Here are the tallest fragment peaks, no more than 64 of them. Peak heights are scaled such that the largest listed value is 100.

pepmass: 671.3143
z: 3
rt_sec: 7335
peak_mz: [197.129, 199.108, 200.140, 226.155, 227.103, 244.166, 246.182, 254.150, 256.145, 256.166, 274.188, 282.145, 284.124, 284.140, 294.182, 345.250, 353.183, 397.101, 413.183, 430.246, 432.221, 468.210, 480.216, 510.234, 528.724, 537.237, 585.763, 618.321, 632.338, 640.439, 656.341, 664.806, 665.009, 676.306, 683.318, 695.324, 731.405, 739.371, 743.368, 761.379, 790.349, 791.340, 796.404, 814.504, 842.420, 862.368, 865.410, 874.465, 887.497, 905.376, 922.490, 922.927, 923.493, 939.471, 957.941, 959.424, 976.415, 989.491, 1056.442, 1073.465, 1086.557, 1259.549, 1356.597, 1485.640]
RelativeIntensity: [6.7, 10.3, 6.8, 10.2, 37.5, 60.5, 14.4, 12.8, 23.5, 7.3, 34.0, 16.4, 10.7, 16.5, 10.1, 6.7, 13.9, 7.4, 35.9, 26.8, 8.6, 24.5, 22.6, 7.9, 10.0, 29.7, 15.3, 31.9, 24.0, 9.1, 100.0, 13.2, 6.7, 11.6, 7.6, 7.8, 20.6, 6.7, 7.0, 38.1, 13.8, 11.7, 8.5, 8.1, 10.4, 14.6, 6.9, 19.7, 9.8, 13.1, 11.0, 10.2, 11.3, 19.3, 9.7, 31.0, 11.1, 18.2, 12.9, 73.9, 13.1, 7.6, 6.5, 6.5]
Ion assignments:
244.166	y2
430.246	y3
656.341	y5
842.420	y6
939.471	y7
957.941	y15^2
284.124	b3
959.424	b8
480.216	b8^2
1073.465	b9
537.237	b9^2
585.763	b10^2
1356.597	b11
226.155	y2-18
413.183	b4-18
1056.442	b9-17
528.724	b9-17^2
199.108	internal PE-28
227.103	internal PE
256.145	internal PW-28
284.140	internal PW
510.234	internal PWPE
Proposed sequence: PADFRQEDNPWPEWPK, very strong, 99%
Elemental formula: C93H126N24O27
Calculated mass: 2010.9224 Da
Error: -0.7 ppm
Cleavages seen: 8 of 15
From protein: Glutamate synthase, small subunit (gltD-2, Q8KFC5)
Location: 326-341

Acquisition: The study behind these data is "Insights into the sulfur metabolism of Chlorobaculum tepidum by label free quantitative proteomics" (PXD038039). Sample from Chlorobaculum tepidum TLS. The proteins were cleaved with trypsin. Fragmentation | HCD.